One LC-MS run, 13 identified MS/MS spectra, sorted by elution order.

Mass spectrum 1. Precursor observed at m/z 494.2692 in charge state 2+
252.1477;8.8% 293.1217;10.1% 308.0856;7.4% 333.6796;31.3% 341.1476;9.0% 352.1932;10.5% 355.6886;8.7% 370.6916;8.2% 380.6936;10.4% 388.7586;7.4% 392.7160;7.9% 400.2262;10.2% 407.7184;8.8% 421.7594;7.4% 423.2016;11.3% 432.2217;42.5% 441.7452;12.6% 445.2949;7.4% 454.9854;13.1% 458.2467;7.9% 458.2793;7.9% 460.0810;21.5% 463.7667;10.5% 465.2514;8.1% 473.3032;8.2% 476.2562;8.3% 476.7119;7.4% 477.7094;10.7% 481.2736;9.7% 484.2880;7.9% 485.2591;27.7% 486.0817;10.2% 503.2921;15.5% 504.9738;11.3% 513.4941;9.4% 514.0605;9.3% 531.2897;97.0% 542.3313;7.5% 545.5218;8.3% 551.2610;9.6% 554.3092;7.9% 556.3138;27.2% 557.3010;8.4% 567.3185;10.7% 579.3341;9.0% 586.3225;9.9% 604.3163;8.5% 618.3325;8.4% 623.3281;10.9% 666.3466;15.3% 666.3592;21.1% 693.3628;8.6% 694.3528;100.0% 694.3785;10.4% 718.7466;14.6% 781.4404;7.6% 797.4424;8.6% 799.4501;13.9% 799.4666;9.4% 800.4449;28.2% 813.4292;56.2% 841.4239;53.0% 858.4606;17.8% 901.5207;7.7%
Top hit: STSRVYFK [near certain, 98%]
Precursor error: +5.4 ppm | Intensity explained: 48% | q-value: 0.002 | Measured neutral mass: 986.524 Da
Assigned peaks: 400.2262 is y6++ | 432.2217 is b4+ | 441.7452 is y7-H2O++ | 485.2591 is prec-H2O++ | 503.2921 is a5+ | 531.2897 is b5+ | 556.3138 is y4+ | 666.3592 is a6+ | 694.3528 is b6+ | 781.4404 is y6-H2O+ | 799.4501 is y6+ | 813.4292 is a7+ | 841.4239 is b7+

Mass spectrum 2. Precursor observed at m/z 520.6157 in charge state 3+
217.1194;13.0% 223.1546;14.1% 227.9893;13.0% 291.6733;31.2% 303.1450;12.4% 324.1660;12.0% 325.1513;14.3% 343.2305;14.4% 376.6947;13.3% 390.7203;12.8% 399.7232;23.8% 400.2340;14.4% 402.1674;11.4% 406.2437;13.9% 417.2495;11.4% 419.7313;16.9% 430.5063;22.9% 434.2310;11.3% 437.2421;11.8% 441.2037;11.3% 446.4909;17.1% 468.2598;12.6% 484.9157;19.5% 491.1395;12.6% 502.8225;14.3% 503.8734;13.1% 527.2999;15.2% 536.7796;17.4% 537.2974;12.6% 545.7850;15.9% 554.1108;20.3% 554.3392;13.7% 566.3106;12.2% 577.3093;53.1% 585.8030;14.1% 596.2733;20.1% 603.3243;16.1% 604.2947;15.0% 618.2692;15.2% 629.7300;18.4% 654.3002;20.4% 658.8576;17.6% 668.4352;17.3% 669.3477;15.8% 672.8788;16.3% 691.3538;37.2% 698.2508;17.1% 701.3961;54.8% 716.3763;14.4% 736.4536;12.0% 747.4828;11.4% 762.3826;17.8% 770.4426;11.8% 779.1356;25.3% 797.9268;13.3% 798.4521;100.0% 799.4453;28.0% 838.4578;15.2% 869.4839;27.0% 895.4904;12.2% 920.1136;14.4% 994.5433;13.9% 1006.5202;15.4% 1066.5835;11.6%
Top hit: HLAPTGNAPASRGLPT [very likely, 90%]
Precursor error: +2.4 ppm | Intensity explained: 30% | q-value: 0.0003 | Measured neutral mass: 1558.825 Da
Assigned peaks: 217.1194 is y2+ | 223.1546 is a2+ | 390.7203 is y8-H2O++ | 399.7232 is y8++ | 577.3093 is b6+ | 691.3538 is b7+ | 701.3961 is y7+ | 762.3826 is b8+ | 798.4521 is y8+ | 869.4839 is y9+

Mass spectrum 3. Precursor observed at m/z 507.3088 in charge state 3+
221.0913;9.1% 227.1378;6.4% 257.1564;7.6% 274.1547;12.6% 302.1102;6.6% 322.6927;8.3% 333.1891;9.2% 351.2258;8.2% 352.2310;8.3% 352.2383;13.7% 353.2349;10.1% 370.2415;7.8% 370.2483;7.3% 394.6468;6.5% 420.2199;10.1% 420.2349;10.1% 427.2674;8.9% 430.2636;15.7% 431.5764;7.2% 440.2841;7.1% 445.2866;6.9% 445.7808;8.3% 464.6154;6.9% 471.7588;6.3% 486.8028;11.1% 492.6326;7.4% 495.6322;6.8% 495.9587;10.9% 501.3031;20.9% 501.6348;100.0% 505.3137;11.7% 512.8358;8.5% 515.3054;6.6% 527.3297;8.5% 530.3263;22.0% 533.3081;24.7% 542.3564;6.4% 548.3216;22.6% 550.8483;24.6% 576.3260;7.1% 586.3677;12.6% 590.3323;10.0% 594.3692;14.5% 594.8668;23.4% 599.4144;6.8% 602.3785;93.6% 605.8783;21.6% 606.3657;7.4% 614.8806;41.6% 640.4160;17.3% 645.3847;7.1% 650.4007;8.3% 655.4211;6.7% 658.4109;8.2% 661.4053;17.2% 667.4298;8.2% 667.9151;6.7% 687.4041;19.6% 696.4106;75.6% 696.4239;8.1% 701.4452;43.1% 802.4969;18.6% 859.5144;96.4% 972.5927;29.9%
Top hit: KYGAKLGTVIRKW [near certain, 99%]
Precursor error: +0.7 ppm | Intensity explained: 68% | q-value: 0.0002 | Measured neutral mass: 1518.905 Da
Assigned peaks: 221.0913 is internal YG | 274.1547 is b2-H2O+ | 322.6927 is b6-NH3++ | 333.1891 is y2+ | 351.2258 is y5++ | 370.2415 is internal GAKL | 420.2199 is b4+ | 430.2636 is y7++ | 486.8028 is y8++ | 501.3031 is prec-H2O+++ | 501.6348 is prec-NH3+++ | 548.3216 is b5+ | 550.8483 is y9++ | 586.3677 is y10++ | 594.3692 is b11++ | 602.3785 is y4+ | 605.8783 is y11-H2O++ | 606.3657 is y11-NH3++ | 614.8806 is y11++ | 658.4109 is b12++ | 661.4053 is b6+ | 687.4041 is y12-H2O++ | 696.4106 is y12++ | 701.4452 is y5+ | 802.4969 is y6+ | 859.5144 is y7+ | 972.5927 is y8+

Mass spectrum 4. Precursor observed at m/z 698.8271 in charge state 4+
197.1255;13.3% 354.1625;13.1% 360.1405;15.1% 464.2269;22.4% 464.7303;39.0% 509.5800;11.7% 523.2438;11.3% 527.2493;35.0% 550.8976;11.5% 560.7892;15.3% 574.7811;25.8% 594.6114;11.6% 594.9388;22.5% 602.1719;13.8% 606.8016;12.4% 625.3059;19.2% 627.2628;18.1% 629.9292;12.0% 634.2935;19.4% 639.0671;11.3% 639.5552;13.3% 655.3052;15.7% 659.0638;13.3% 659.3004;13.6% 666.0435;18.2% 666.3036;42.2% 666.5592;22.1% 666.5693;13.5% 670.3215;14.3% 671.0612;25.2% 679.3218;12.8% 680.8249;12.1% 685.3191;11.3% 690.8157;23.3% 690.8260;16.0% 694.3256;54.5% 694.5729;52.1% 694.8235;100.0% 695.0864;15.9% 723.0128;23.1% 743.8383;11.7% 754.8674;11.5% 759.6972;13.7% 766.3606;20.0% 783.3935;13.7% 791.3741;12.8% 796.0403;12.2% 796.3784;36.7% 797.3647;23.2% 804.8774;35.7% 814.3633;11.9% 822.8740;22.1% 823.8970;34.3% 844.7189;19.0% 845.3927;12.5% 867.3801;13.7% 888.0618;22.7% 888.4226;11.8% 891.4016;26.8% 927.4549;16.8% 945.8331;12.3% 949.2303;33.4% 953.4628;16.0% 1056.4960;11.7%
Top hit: (-17.03)-QEEKELGTLHTEETQEGSQKHEEL [very likely, 90%]
Precursor error: +0.3 ppm | Intensity explained: 44% | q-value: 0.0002 | Measured neutral mass: 2791.279 Da
Assigned peaks: 360.1405 is internal TEE | 464.2269 is y8++ | 527.2493 is y4+ | 574.7811 is b10++ | 594.6114 is y15+++ | 625.3059 is b11++ | 627.2628 is b5+ | 634.2935 is y11-H2O++ | 680.8249 is b12-H2O++ | 694.3256 is prec-H2O++++ | 694.5729 is prec-NH3++++ | 694.8235 is prec-NH3++++ M+1 | 766.3606 is y6-NH3+ | 783.3935 is y6+ | 797.3647 is b7+ | 804.8774 is b14++ | 814.3633 is y14-NH3++ | 822.8740 is y14++ | 844.7189 is b22+++ | 891.4016 is y15++ | 927.4549 is y8+ | 1056.4960 is y9+

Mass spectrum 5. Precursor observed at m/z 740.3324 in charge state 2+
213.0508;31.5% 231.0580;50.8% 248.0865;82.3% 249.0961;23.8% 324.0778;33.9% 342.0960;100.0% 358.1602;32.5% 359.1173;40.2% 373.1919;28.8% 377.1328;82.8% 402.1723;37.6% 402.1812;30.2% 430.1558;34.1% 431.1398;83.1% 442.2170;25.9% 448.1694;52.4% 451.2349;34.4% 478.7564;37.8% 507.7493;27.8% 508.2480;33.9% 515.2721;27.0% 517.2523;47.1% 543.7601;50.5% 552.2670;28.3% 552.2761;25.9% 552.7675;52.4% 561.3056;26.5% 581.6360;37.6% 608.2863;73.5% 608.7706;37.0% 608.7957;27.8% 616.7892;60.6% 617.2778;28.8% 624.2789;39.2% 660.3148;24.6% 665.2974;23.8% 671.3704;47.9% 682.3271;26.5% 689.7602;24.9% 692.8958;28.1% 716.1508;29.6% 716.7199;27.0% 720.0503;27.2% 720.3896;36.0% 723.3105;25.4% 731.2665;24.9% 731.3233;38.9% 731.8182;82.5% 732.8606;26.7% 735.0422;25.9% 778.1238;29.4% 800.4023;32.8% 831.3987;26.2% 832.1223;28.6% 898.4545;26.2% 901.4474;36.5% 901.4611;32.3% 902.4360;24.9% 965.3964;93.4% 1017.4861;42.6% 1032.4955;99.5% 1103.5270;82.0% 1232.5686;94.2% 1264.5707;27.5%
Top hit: NTWIRETMAEND [near certain, 99%]
Precursor error: +2.9 ppm | Intensity explained: 56% | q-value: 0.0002 | Measured neutral mass: 1478.650 Da
Assigned peaks: 231.0580 is y2-NH3+ | 248.0865 is y2+ | 359.1173 is y3-H2O+ | 377.1328 is y3+ | 402.1812 is b3+ | 430.1558 is y4-H2O+ | 431.1398 is y4-NH3+ | 442.2170 is b7-H2O++ | 448.1694 is y4+ | 451.2349 is b7++ | 507.7493 is b8-H2O++ | 508.2480 is b8-H2O++ M+1 | 543.7601 is b9-NH3++ | 552.2670 is b9++ | 608.2863 is b10-NH3++ | 616.7892 is b10++ | 624.2789 is y10-NH3++ | 665.2974 is b11-NH3++ | 671.3704 is b5+ | 731.3233 is prec-H2O++ | 731.8182 is prec-NH3++ | 800.4023 is b6+ | 901.4474 is b7+ | 965.3964 is y8+ | 1032.4955 is b8+ | 1103.5270 is b9+ | 1232.5686 is b10+ | 1264.5707 is y10+

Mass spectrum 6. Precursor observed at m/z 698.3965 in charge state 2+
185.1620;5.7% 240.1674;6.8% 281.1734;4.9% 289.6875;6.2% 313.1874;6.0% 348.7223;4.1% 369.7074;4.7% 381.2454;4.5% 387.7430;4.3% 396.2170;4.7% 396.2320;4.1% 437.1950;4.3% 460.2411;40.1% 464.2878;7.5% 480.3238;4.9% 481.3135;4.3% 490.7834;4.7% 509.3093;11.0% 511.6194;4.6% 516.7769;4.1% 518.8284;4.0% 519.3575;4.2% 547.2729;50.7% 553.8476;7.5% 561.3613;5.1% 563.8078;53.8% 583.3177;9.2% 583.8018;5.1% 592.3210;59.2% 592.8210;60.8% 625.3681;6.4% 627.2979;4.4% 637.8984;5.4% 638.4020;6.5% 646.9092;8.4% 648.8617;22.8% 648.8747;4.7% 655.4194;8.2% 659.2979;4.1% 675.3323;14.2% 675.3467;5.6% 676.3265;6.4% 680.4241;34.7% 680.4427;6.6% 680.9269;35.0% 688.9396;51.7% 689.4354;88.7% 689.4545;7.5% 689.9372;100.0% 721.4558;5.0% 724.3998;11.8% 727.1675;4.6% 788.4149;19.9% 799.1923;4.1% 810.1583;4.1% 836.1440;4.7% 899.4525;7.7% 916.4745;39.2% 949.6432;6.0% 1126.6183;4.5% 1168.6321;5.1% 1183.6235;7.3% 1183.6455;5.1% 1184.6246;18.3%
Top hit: VLGPIQLQSPSKE [near certain, 99%]
Precursor error: +1.1 ppm | Intensity explained: 42% | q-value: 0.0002 | Measured neutral mass: 1394.778 Da
Assigned peaks: 313.1874 is internal PSK | 460.2411 is y4+ | 480.3238 is b5+ | 547.2729 is y5+ | 563.8078 is y10++ | 583.3177 is y11-H2O++ | 583.8018 is y11-NH3++ | 592.3210 is y11++ | 592.8210 is y11++ M+1 | 648.8617 is y12++ | 675.3323 is y6+ | 721.4558 is b7+ | 788.4149 is y7+ | 899.4525 is y8-NH3+ | 916.4745 is y8+ | 1126.6183 is y10+ | 1183.6235 is y11+

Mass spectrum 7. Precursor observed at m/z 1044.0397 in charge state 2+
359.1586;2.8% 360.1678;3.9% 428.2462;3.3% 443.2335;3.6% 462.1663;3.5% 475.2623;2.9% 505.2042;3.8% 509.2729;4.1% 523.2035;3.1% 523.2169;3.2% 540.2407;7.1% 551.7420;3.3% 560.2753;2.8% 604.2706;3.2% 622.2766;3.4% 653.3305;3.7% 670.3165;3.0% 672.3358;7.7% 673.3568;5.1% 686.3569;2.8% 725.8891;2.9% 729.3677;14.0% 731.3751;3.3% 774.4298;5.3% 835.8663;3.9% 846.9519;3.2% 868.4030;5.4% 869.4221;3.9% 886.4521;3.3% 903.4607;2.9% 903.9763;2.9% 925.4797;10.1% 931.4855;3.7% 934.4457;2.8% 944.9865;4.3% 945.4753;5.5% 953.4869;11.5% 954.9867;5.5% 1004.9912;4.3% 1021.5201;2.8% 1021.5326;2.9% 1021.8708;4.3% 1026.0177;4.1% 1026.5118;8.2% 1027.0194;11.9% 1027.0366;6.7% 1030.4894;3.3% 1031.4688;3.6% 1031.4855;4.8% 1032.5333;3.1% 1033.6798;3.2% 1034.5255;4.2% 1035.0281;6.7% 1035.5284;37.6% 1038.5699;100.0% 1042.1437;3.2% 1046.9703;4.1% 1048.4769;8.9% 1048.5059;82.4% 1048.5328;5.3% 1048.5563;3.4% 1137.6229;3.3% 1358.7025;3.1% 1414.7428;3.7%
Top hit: RSSNNLGPVLPPTNVGSNTY [very likely, 90%]
Precursor error: +9.8 ppm | Intensity explained: 43% | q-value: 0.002 | Measured neutral mass: 2086.065 Da
Assigned peaks: 509.2729 is internal PPTNV | 523.2169 is y5-H2O+ | 622.2766 is y6-H2O+ | 672.3358 is b6+ | 729.3677 is b7+ | 925.4797 is b9+ | 944.9865 is b19-NH3++ | 953.4869 is b19++ | 1021.5326 is b10-NH3+ | 1031.4855 is y10-H2O+ | 1035.0281 is prec-H2O++ | 1035.5284 is prec-NH3++ | 1038.5699 is b10+ | 1358.7025 is y13+

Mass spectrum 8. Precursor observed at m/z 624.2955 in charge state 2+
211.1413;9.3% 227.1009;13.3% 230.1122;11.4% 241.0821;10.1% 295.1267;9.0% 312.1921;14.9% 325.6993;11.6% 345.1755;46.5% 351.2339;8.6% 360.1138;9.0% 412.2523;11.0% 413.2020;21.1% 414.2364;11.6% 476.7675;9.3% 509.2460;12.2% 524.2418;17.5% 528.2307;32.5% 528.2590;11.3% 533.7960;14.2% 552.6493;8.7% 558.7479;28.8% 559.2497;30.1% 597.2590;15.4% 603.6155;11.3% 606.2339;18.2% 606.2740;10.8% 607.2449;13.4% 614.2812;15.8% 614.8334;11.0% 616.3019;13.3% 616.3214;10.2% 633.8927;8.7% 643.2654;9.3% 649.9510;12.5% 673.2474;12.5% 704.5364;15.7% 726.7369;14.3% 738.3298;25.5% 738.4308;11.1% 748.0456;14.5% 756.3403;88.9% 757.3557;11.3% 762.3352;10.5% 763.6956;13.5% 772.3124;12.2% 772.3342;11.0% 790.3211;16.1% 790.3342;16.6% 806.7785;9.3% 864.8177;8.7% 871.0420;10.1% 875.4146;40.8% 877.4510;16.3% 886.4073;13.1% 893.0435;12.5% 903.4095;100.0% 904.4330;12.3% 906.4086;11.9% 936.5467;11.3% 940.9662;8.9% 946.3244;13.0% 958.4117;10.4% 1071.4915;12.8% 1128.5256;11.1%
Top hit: LPTVDDDFPAGT [very likely, 95%]
Precursor error: +3.8 ppm | Intensity explained: 38% | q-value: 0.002 | Measured neutral mass: 1246.576 Da
Assigned peaks: 211.1413 is b2+ | 230.1122 is y3-H2O+ | 312.1921 is b3+ | 345.1755 is y4+ | 413.2020 is internal PTVD | 528.2307 is internal PTVDD | 738.3298 is b7-H2O+ | 756.3403 is b7+ | 875.4146 is a8+ | 903.4095 is b8+ | 1071.4915 is b10+ | 1128.5256 is b11+

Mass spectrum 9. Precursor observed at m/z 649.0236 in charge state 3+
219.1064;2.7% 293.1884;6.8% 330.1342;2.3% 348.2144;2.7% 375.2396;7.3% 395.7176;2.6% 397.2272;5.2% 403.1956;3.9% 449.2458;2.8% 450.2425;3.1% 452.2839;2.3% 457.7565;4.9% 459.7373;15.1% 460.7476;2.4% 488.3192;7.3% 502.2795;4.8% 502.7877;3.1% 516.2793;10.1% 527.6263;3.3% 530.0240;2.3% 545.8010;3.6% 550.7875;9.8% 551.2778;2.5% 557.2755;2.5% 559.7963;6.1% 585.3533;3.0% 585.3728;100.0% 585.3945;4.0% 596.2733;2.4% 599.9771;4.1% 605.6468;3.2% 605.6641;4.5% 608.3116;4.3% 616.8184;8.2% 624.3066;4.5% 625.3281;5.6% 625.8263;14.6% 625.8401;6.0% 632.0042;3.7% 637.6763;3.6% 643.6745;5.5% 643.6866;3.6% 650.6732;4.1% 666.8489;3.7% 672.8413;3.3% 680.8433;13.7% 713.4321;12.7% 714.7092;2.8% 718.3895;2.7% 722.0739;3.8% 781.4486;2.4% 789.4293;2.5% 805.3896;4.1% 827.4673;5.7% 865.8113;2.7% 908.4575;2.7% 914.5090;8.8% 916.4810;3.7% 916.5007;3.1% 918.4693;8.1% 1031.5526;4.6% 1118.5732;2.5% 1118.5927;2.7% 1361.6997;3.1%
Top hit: LPQIHEAEISNQPLSRL [near certain, 99%]
Precursor error: +3.1 ppm | Intensity explained: 63% | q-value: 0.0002 | Measured neutral mass: 1944.049 Da
Assigned peaks: 293.1884 is y5++ | 348.2144 is y6-H2O++ | 375.2396 is y3+ | 449.2458 is y8-NH3++ | 452.2839 is b4+ | 457.7565 is y8++ | 459.7373 is b8++ | 488.3192 is y4+ | 516.2793 is b9++ | 550.7875 is b10-H2O++ | 551.2778 is b10-NH3++ | 559.7963 is b10++ | 585.3728 is y5+ | 608.3116 is b11-NH3++ | 616.8184 is b11++ | 680.8433 is b12++ | 713.4321 is y6+ | 718.3895 is b6+ | 789.4293 is b7+ | 827.4673 is y7+ | 914.5090 is y8+ | 916.4810 is y16++ | 918.4693 is b8+ | 1031.5526 is b9+ | 1118.5927 is b10+

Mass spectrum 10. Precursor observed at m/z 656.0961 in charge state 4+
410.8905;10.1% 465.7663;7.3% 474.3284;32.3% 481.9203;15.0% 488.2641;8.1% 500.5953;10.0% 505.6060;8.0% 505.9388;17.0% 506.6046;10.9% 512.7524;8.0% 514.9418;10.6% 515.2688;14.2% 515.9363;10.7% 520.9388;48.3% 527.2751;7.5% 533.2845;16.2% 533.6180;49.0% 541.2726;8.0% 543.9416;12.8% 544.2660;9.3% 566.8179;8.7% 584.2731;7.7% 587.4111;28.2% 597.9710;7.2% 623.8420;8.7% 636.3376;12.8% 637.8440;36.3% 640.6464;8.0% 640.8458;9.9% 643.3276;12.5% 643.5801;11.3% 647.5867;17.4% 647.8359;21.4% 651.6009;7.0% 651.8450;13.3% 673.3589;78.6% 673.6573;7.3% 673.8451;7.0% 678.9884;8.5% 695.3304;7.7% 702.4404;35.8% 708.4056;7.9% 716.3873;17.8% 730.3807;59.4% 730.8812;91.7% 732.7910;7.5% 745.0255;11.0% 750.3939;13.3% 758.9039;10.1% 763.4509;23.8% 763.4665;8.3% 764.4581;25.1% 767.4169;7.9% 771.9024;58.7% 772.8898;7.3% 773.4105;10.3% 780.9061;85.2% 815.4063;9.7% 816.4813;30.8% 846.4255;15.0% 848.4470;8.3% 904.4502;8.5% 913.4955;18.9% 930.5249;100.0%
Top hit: IARAITHPNWNANTMNNDLTLLK [very likely, 90%]
Precursor error: +0.3 ppm | Intensity explained: 61% | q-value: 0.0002 | Measured neutral mass: 2620.355 Da
Assigned peaks: 465.7663 is y8++ | 474.3284 is y4+ | 520.9388 is b14+++ | 587.4111 is y5+ | 637.8440 is b11++ | 640.6464 is b17+++ | 651.8450 is prec-NH3++++ | 673.3589 is b12++ | 678.9884 is b18+++ | 702.4404 is y6+ | 730.3807 is b13++ | 730.8812 is b13++ M+1 | 763.4509 is b7+ | 771.9024 is b14-H2O++ | 780.9061 is b14++ | 815.4063 is y14-H2O++ | 816.4813 is y7+ | 846.4255 is b15++ | 913.4955 is y8-NH3+ | 930.5249 is y8+

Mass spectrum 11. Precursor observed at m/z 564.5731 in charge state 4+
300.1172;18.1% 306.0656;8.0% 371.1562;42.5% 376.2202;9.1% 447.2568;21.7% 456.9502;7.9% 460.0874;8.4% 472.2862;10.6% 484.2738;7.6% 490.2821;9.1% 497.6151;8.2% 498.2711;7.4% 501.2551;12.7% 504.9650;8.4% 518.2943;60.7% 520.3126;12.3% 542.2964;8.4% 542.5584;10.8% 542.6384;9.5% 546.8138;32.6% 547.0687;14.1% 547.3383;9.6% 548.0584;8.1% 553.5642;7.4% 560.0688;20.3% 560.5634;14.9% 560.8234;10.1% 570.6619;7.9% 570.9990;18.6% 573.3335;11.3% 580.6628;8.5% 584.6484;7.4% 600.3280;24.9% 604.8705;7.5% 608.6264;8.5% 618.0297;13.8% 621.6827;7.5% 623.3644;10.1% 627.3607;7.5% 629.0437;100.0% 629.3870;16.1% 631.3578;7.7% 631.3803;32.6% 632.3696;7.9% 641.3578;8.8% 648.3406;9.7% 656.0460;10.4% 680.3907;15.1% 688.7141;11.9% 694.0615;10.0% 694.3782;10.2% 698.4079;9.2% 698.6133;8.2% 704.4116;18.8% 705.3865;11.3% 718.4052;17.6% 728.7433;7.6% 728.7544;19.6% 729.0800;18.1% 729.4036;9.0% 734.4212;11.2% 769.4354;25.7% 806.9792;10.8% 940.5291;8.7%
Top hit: APSDPRLRQFLQKSLAAATGK [very likely, 90%]
Precursor error: +3.9 ppm | Intensity explained: 48% | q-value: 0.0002 | Measured neutral mass: 2254.263 Da
Assigned peaks: 300.1172 is internal PSD | 371.1562 is b4+ | 376.2202 is y4+ | 447.2568 is y5+ | 518.2943 is y6+ | 546.8138 is y20++++ | 547.0687 is y20++++ M+1 | 560.0688 is prec-H2O++++ | 627.3607 is b17+++ | 629.0437 is y17+++ | 631.3803 is y7+ | 641.3578 is b11++ | 705.3865 is b12++ | 718.4052 is y8+ | 728.7433 is y20+++ | 729.0800 is y20+++ M+1 | 769.4354 is b13++ | 940.5291 is b17++

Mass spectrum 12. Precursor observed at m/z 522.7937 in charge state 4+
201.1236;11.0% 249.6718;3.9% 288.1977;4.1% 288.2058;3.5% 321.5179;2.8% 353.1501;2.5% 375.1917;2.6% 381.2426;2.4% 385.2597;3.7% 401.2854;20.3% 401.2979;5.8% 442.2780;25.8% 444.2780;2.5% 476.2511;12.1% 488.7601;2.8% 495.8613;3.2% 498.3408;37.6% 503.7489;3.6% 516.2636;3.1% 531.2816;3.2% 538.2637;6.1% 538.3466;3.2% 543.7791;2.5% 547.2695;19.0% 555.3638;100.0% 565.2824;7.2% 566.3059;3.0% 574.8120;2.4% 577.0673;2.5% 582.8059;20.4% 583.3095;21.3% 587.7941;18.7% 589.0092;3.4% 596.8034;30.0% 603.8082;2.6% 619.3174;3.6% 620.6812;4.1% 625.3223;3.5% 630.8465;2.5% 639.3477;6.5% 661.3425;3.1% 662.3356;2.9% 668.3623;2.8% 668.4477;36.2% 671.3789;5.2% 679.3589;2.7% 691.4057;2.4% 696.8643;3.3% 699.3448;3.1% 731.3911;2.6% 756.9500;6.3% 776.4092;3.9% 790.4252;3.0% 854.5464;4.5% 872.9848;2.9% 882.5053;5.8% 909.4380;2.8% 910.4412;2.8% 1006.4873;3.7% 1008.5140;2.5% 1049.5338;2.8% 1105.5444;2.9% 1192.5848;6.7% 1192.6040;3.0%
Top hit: DIPSYKWKTDSVIGPIRL [very likely, 90%]
Precursor error: +2.0 ppm | Intensity explained: 46% | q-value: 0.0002 | Measured neutral mass: 2087.146 Da
Assigned peaks: 201.1236 is a2+ | 249.6718 is y4++ | 288.2058 is y2+ | 401.2854 is y3+ | 476.2511 is internal PSYK | 498.3408 is y4+ | 555.3638 is y5+ | 620.6812 is y16+++ | 662.3356 is internal PSYKW | 668.4477 is y6+ | 756.9500 is y13++ | 790.4252 is internal PSYKWK | 854.5464 is y8+ | 872.9848 is y15-H2O++

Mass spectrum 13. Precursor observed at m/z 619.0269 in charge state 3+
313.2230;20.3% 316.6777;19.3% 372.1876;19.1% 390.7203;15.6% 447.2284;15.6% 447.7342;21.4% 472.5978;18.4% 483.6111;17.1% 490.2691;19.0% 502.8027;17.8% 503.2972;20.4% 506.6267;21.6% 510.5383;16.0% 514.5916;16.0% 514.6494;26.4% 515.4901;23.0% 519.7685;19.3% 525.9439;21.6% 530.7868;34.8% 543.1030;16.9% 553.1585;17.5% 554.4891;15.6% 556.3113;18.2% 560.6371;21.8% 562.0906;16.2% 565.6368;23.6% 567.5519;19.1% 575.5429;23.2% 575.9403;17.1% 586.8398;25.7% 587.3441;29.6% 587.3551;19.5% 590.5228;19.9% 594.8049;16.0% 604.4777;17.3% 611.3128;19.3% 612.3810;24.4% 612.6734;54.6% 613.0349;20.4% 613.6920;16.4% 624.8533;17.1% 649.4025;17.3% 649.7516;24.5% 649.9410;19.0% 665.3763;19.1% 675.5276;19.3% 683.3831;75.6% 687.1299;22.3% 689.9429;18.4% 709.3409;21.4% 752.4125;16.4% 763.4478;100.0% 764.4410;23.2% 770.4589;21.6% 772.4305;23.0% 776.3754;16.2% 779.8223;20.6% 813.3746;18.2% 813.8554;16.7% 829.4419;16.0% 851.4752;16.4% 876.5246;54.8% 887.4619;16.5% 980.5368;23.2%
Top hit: KALPWSPAQINTRFLL [very likely, 90%]
Precursor error: +3.9 ppm | Intensity explained: 28% | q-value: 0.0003 | Measured neutral mass: 1854.059 Da
Assigned peaks: 313.2230 is b3+ | 390.7203 is b7++ | 490.2691 is b9++ | 502.8027 is y8++ | 586.8398 is y10++ | 587.3441 is y10++ M+1 | 649.4025 is y5+ | 665.3763 is b6-H2O+ | 683.3831 is b6+ | 763.4478 is y6+ | 851.4752 is b8+ | 876.5246 is y7+

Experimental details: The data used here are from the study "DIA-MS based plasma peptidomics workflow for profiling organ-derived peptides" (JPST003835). The biological material was derived from Mus musculus. Conditions of this sample: material: pancreas; extract: endogenous peptide extract. These peptides were analyzed without prior protease digestion. Acquired on timsTOF HT.